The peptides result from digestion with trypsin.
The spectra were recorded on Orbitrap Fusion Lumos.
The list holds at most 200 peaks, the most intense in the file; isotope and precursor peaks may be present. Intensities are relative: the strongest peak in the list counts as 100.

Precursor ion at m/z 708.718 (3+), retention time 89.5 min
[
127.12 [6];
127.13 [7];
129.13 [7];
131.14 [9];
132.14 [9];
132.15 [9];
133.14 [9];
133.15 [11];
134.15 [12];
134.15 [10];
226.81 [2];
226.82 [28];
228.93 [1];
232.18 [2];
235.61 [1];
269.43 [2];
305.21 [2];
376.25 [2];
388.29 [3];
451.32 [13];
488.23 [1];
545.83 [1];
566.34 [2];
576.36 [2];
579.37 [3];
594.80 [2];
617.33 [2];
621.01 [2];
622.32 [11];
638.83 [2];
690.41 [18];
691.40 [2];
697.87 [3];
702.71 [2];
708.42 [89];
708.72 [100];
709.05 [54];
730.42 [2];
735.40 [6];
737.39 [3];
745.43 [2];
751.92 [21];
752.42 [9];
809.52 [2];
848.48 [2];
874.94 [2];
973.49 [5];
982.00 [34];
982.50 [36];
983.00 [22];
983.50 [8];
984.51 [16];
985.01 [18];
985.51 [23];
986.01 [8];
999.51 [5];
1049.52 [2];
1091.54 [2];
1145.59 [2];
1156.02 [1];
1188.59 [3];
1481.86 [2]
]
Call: (tmtpro)-AMDLLAPGIGEIIGGSQR, carrying a sodium ion in place of a proton (+21.982 Da) at an undetermined site (uncertain, 40%)
Matched peaks: 127.12 tag reporter, 127.13 tag reporter, 129.13 tag reporter, 131.14 tag reporter, 132.14 tag reporter, 132.15 tag reporter, 133.14 tag reporter, 133.15 tag reporter, 134.15 tag reporter, 134.15 tag reporter, 305.21 whole tag, 376.25 b1, 594.80 y12-NH3²⁺, 617.33 y6, 622.32 b3, 638.83 y13²⁺, 702.71 prec-H2O³⁺, 708.72 prec³⁺, 709.05 prec³⁺ 13C, 730.42 y7, 735.40 b4, 751.92 y15²⁺, 752.42 y15²⁺ 13C, 848.48 b5, 874.94 y17²⁺, 1091.54 y11-NH3, 1188.59 y12-NH3